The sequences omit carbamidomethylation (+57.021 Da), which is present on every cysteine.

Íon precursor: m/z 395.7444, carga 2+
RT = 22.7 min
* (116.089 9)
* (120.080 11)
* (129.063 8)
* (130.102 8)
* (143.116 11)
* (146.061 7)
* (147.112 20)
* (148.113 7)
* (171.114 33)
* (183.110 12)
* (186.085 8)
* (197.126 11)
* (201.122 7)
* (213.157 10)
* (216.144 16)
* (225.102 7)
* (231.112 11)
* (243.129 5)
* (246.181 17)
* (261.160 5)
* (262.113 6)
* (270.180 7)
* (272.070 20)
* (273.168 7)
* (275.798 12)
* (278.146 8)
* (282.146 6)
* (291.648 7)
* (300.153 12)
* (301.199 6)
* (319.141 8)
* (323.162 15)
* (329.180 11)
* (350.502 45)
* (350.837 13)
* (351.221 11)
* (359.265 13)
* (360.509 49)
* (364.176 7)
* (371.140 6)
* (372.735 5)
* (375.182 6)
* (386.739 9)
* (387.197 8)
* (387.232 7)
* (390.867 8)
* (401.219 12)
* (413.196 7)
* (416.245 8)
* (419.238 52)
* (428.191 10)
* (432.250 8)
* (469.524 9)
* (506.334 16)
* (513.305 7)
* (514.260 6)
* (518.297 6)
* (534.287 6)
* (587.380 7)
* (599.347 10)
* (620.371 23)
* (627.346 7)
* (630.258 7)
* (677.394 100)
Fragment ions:
120.080  immonium F
143.116  a2+
147.112  y1+
171.114  b2+
246.181  y2+
319.141  GNF internal
359.265  y3+
386.739  precursor-H2O++
387.232  precursor-NH3++
506.334  y4+
620.371  y5+
627.346  b6-NH3+
677.394  y6+
Best candidate: IGNFIVK, secure
Modified residues: none | Bond coverage: 6 of 6 | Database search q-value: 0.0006 | Protein: Sorbitol dehydrogenase (SORD, Q00796) | Residues: 57-63 | Taxon: Homo sapiens | Precursor neutral mass: 789.474 Da | Order not fixed by the main ion series: none

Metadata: organism=Homo sapiens. Sample details: strain: HepaRG; material: differentiated HepaRG cells. enzyme=trypsin. Mass spectrometer: 6550 iFunnel Q-TOF LC/MS.